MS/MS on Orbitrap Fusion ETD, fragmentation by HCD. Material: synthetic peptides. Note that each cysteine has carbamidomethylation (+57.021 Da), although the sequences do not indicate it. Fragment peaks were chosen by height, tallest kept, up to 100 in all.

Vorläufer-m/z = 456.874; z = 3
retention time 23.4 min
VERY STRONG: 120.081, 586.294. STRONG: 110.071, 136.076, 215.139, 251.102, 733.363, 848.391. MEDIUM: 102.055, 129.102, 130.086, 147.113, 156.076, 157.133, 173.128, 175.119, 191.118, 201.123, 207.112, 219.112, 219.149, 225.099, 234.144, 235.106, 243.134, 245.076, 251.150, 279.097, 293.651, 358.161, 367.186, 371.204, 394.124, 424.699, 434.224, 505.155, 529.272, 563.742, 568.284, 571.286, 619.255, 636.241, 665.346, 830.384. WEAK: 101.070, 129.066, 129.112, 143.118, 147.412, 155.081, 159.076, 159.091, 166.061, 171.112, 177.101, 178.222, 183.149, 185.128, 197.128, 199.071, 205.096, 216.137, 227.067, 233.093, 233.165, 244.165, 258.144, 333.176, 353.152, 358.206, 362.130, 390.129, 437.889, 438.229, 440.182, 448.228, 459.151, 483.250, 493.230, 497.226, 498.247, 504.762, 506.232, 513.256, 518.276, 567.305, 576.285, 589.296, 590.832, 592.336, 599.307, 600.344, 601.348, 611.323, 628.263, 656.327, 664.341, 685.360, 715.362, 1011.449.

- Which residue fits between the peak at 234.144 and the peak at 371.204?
  The match is histidine (H): gap 137.060, residue mass 137.059.

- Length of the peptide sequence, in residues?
  Residue count: 12.

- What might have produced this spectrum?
  LEDYDFGASHSK - secure

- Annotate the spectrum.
  m/z 101.070: GA-CO internal
m/z 102.055: immonium E
m/z 110.071: immonium H
m/z 120.081: immonium F
m/z 129.066: GA internal
m/z 129.102: y1-H2O
m/z 130.086: y1-NH3
m/z 136.076: immonium Y
m/z 147.113: y1
m/z 159.076: AS internal
m/z 177.101: y3-H2O 2+
m/z 205.096: FG internal
m/z 215.139: a2
m/z 216.137: y2-H2O
m/z 225.099: SH internal
m/z 227.067: ED-H2O internal
m/z 234.144: y2
m/z 243.134: b2
m/z 245.076: ED internal
m/z 251.102: DY-CO internal
m/z 279.097: DY internal
m/z 293.651: y6 2+
m/z 353.152: GASH internal
m/z 358.161: b3
m/z 367.186: y7 2+
m/z 371.204: y3
m/z 394.124: DYD internal
m/z 424.699: y8 2+
m/z 497.226: y9-H2O 2+
m/z 506.232: y9 2+
m/z 529.272: y5
m/z 563.742: y10 2+
m/z 568.284: y6-H2O
m/z 586.294: y6
m/z 619.255: y11-H2O 2+
m/z 628.263: y11 2+
m/z 733.363: y7
m/z 830.384: y8-H2O
m/z 848.391: y8
m/z 1011.449: y9

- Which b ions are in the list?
  b2 and b3.

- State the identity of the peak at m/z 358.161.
  m/z 358.161, ion b3, the first 3 residues (LED), charge 1+.

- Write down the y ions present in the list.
  y1, y2, y3, y5, y6, y7, y8, y9, y10 and y11.